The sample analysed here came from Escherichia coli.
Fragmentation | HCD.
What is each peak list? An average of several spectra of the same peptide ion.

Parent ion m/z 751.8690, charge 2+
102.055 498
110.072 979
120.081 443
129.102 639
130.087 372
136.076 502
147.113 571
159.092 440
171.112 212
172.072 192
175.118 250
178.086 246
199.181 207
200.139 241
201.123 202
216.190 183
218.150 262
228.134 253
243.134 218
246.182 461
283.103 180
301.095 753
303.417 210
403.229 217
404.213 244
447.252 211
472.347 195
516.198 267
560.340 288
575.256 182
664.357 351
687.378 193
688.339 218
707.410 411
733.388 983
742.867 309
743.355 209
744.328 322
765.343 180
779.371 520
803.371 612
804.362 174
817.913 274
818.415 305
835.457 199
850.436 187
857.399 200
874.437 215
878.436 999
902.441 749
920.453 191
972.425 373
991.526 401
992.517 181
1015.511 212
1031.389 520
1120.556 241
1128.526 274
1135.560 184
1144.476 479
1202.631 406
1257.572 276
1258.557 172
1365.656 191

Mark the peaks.
| m/z | ion |
|---|---|
| 102.055 | E immonium |
| 110.072 | H immonium |
| 129.102 | y1-H2O+ |
| 130.087 | y1-NH3+ |
| 147.113 | y1+ |
| 159.092 | W immonium |
| 246.182 | y2+ |
| 301.095 | b2+ |
| 472.347 | y4+ |
| 516.198 | b9++ |
| 742.867 | prec-H2O++ |
| 743.355 | prec-NH3++ |
| 1031.389 | b9+ |
| 1144.476 | b10+ |
| 1202.631 | y11+ |
| 1257.572 | b11+ |
| 1258.557 | b11+ isotope |
| 1365.656 | y12+ |

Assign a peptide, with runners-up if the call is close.
HM[Dioxidation]GWTEAADLIVK, firm, 99%